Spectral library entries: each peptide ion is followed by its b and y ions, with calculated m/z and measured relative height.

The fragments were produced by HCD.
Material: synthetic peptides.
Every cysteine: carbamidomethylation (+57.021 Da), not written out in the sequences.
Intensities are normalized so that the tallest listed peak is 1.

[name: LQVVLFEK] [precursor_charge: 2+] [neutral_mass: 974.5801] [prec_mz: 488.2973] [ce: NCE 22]
MZ | Intensity | label
147.113 | 0.03 | y(1)
242.150 | 0.69 | b(2)
276.155 | 0.03 | y(2)
341.218 | 0.15 | b(3)
367.726 | 0.01 | y(6)^2+
423.224 | 0.06 | y(3)
431.755 | 0.06 | y(7)^2+
440.287 | 0.03 | b(4)
536.308 | 0.10 | y(4)
553.371 | 0.02 | b(5)
635.376 | 0.30 | y(5)
700.439 | 0.01 | b(6)
734.445 | 1.00 | y(6)
829.482 | 0.01 | b(7)
862.503 | 0.07 | y(7)

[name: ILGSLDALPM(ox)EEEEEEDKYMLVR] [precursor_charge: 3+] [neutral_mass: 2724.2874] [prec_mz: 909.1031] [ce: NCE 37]
MZ | Intensity | label
175.119 | 0.59 | y(1)
227.175 | 1.00 | b(2)
274.187 | 0.21 | y(2)
284.197 | 0.29 | b(3)
371.229 | 0.18 | b(4)
387.271 | 0.22 | y(3)
518.312 | 0.18 | y(4)
670.377 | 0.12 | b(7)
681.375 | 0.21 | y(5)
809.470 | 0.39 | y(6)
923.398 | 0.07 | y(14)^2+
924.497 | 0.15 | y(7)
971.924 | 0.54 | y(15)^2+
1053.540 | 0.15 | y(8)
1182.582 | 0.19 | y(9)
1311.625 | 0.18 | y(10)
1569.710 | 0.16 | y(12)
1698.753 | 0.11 | y(13)
1942.841 | 0.13 | y(15)

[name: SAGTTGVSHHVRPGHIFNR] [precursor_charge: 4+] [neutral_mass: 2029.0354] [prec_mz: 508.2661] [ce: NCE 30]
MZ | Intensity | label
159.076 | 0.26 | b(2)
175.119 | 0.04 | y(1)
216.098 | 0.05 | b(3)
317.146 | 0.02 | b(4)
436.230 | 0.04 | y(3)
486.260 | 0.05 | y(12)^3+
498.778 | 0.02 | y(8)^2+
519.283 | 0.03 | y(13)^3+
538.290 | 0.19 | y(14)^3+
548.312 | 0.02 | y(9)^2+
549.314 | 0.02 | y(4)
571.973 | 0.37 | y(15)^3+
574.283 | 0.02 | b(7)
581.301 | 0.03 | b(17)^3+
605.656 | 0.09 | y(16)^3+
616.842 | 0.09 | y(10)^2+
624.663 | 1.00 | y(17)^3+
648.342 | 0.14 | y(18)^3+
685.371 | 0.05 | y(11)^2+
728.887 | 0.09 | y(12)^2+
806.932 | 0.05 | y(14)^2+
857.456 | 0.04 | y(15)^2+

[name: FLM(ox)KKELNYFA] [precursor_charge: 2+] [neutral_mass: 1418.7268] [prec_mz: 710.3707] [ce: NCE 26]
MZ | Intensity | label
237.123 | 0.72 | y(2)
261.160 | 0.35 | b(2)
400.187 | 0.18 | y(3)
408.195 | 0.22 | b(3)
580.294 | 0.38 | y(9)^2+
592.313 | 1.00 | b(9)^2+
636.836 | 0.32 | y(10)^2+
665.847 | 0.93 | b(10)^2+
1012.546 | 0.18 | y(8)
1020.555 | 0.17 | b(8)
1159.582 | 0.26 | y(9)
1183.618 | 0.34 | b(9)

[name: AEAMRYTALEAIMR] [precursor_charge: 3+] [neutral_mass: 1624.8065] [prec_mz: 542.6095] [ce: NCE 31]
MZ | Intensity | label
175.119 | 0.13 | y(1)
201.087 | 0.26 | b(2)
210.125 | 0.01 | y(3)^2+
245.644 | 0.01 | y(4)^2+
272.124 | 0.04 | b(3)
306.159 | 0.11 | y(2)
361.668 | 0.01 | b(6)^2+
366.707 | 0.02 | y(6)^2+
412.192 | 0.04 | b(7)^2+
419.243 | 0.15 | y(3)
447.711 | 0.03 | b(8)^2+
490.281 | 0.45 | y(4)
559.266 | 0.03 | b(5)
568.774 | 0.01 | b(10)^2+
612.332 | 0.12 | y(10)^2+
619.323 | 0.50 | y(5)
677.852 | 0.16 | y(11)^2+
713.371 | 1.00 | y(12)^2+
722.329 | 0.02 | b(6)
732.407 | 0.16 | y(6)
777.892 | 0.15 | y(13)^2+
803.444 | 0.09 | y(7)
823.377 | 0.07 | b(7)
894.414 | 0.26 | b(8)
904.492 | 0.01 | y(8)
1007.498 | 0.08 | b(9)
1067.555 | 0.01 | y(9)
1207.578 | 0.01 | b(11)

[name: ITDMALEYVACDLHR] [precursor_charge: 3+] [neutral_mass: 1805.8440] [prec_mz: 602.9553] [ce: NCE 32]
MZ | Intensity | label
175.119 | 0.19 | y(1)
215.139 | 0.32 | b(2)
312.178 | 0.04 | y(2)
330.166 | 0.17 | b(3)
386.182 | 0.05 | y(6)^2+
425.262 | 0.18 | y(3)
517.248 | 0.14 | y(8)^2+
532.244 | 0.14 | b(5)
540.289 | 0.11 | y(4)
581.769 | 0.04 | y(9)^2+
638.311 | 0.15 | y(10)^2+
673.830 | 0.13 | y(11)^2+
700.320 | 0.35 | y(5)
739.350 | 0.09 | y(12)^2+
771.357 | 1.00 | y(6)
774.370 | 0.03 | b(7)
796.863 | 0.09 | y(13)^2+
847.387 | 0.12 | y(14)^2+
870.425 | 0.58 | y(7)
1033.488 | 0.74 | y(8)
1162.531 | 0.57 | y(9)
1275.615 | 0.21 | y(10)
1346.652 | 0.04 | y(11)

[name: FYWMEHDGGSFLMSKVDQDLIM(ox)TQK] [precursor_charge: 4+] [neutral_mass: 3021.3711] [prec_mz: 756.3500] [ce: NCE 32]
MZ | Intensity | label
147.113 | 0.71 | y(1)
275.171 | 0.23 | y(2)
311.139 | 0.93 | b(2)
376.219 | 0.83 | y(3)
523.254 | 0.95 | y(4)
636.339 | 0.79 | y(5)
667.853 | 0.30 | y(11)^2+
711.369 | 0.87 | y(12)^2+
749.423 | 0.37 | y(6)
776.889 | 0.82 | y(13)^2+
864.450 | 0.72 | y(7)
904.754 | 1.00 | y(23)^3+
992.508 | 0.54 | y(8)
1007.503 | 0.37 | y(18)^2+
1065.016 | 0.43 | y(19)^2+
1107.535 | 0.74 | y(9)
1133.546 | 0.30 | y(20)^2+
1198.067 | 0.27 | y(21)^2+
1206.604 | 0.84 | y(10)
1210.462 | 0.44 | b(10)